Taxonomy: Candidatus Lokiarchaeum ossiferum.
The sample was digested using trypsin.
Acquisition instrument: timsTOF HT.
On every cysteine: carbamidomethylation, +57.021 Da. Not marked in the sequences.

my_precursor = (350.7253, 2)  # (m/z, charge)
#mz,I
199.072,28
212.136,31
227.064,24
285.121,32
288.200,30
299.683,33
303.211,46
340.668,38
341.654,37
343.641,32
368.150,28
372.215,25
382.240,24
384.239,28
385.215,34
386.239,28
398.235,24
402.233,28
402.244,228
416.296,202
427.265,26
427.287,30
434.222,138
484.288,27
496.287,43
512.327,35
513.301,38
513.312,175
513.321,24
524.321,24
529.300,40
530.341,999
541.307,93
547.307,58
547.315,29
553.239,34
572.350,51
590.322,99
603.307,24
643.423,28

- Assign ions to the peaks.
  y(5) (530.341), y(3) (416.296), y(5)-NH3 (513.312), y(2) (303.211), y(6) (643.423), b(5) (398.235)

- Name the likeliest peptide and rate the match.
    GIGGIRK | 0.90

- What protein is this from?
  Acetate--CoA ligase [ADP-forming] II subunit alpha (NEF87_004163, A0ABY6HWH2), residues 473 to 479.

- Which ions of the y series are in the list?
  y2, y3, y5 and y6.

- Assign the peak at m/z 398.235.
  Identity of m/z 398.235: b(5) - the first 5 residues (GIGGI), charge 1+.